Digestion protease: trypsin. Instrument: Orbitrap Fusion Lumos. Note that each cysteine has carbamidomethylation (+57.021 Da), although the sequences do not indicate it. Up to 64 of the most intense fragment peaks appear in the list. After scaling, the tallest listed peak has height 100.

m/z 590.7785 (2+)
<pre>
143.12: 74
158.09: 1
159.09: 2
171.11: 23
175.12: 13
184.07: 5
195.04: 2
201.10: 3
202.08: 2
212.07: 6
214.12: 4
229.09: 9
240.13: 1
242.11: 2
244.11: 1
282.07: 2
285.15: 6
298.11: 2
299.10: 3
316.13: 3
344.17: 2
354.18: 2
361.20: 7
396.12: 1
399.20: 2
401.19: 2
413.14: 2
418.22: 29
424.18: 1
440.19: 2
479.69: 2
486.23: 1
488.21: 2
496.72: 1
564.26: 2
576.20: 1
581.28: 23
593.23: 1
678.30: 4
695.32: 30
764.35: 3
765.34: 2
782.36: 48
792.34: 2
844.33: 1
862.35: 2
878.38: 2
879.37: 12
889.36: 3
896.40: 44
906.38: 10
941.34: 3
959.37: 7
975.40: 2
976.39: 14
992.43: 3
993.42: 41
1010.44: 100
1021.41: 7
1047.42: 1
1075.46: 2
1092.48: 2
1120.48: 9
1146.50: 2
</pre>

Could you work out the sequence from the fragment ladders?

The precursor appears at m/z 590.7785 with charge 2+; its neutral mass is 1179.542 Da.

y ladder (C-terminus first), start = water + proton (19.018):
y1 175.12: +156.10 = R
y2 361.20: +186.08 = W
y3 418.22: +57.02 = G
y4 581.28: +163.06 = Y
y5 695.32: +114.04 = N
y6 782.36: +87.04 = S
y7 896.40: +114.04 = N
y8 1010.44: +114.04 = N
Remainder from the last y ion to MH+: 170.11 = perhaps A + V, or G + L/I (order unknown)

Stepping through the b ions from the N-terminus, beginning from a proton (1.007):
b2 171.11: +170.10 = perhaps A + V, or G + L/I (order unknown)
b3 285.15: +114.04 = N
b4 399.20: +114.05 = N
b5 486.23: +87.03 = S

Putting the steps together: (170.10 Da)NNSNYGWR. This is not a full sequence.

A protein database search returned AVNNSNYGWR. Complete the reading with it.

AV weighs 170.106, for the gap of 170.10.
The whole peptide comes to 1179.542 Da, against 1179.542 measured.

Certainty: almost certain, 99%
Fragment ions:
ion	m/z
a2	143.12
y1-NH3	158.09
immonium W	159.09
b2	171.11
y1	175.12
internal NS-H2O	184.07
internal NN-CO	201.10
internal NS	202.08
internal VN	214.12
internal NN	229.09
internal GW	244.11
b3	285.15
internal NNS-H2O	298.11
internal NNS	316.13
y2-NH3	344.17
y2	361.20
b4	399.20
y3-NH3	401.19
y3	418.22
y7-NH3++	440.19
b5	486.23
y8-H2O++	496.72
y4-NH3	564.26
y4	581.28
y5-NH3	678.30
y5	695.32
y6-H2O	764.35
y6-NH3	765.34
y6	782.36
y7-H2O	878.38
y7-NH3	879.37
y7	896.40
y8-H2O	992.43
y8-NH3	993.42
y8	1010.44
y9-NH3	1092.48